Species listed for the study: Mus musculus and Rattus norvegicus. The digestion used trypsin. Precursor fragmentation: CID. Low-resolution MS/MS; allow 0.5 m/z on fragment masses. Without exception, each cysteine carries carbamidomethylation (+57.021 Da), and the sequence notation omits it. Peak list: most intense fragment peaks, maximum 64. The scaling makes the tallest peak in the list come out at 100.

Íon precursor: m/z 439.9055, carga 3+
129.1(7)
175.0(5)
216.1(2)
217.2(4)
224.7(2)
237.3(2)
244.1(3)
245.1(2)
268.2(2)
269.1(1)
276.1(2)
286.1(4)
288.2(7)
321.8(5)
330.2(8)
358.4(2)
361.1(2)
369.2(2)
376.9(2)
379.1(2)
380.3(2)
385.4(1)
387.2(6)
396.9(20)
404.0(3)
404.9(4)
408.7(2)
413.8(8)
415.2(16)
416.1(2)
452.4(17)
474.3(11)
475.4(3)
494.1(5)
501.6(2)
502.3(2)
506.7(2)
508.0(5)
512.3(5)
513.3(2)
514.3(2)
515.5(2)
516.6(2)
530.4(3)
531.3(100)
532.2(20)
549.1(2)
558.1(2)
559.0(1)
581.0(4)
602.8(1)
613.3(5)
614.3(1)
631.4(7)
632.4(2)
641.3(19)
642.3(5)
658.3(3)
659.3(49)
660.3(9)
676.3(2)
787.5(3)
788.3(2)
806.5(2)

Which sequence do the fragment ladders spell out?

A neutral mass of 1316.695 Da follows from the precursor at m/z 439.9055 with charge 3+.

y series, read from the C-terminus, starting from water plus a proton (19.018):
y1 175.0: +156.0 = R
y2 288.2: +113.2 = L/I
y3 474.3: +186.1 = W
y4 531.3: +57.0 = G
y6 806.5: +275.2 = tentatively C(+57.02) + D, or F + K/Q, or K/Q + M(+15.99), order unknown
End of the y ladder to MH+: 511.2 = residues left unassigned

Series: b; read from: N-terminus; start: a proton (1.007):
b2 286.1: +285.1 = tentatively E + R, or V + W, order unknown
b3 415.2: +129.1 = E
b4 512.3: +97.1 = P
b6 787.5: +275.2 = tentatively C(+57.02) + D, or F + K/Q, or K/Q + M(+15.99), order unknown

Reading, N- to C-terminus: <gap 285.1>EP<gap 275.2>GWLR (unresolved stretches are given as masses). L = Leu or Ile.

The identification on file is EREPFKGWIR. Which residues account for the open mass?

285.1: ER, 285.144 by calculation
275.2: FK, 275.163 by calculation
Peptide mass: 1316.699 Da (calculated).

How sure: 99%
Annotation:
175.0: y1
286.1: b2
288.2: y2
387.2: a3
396.9: y9+++
415.2: b3
416.1: b3 isotope
452.4: y7++
474.3: y3
475.4: y3 isotope
512.3: b4
531.3: y4
532.2: y4 isotope
641.3: b5-H2O
659.3: y5 or b5
787.5: b6
788.3: b6 isotope
806.5: y6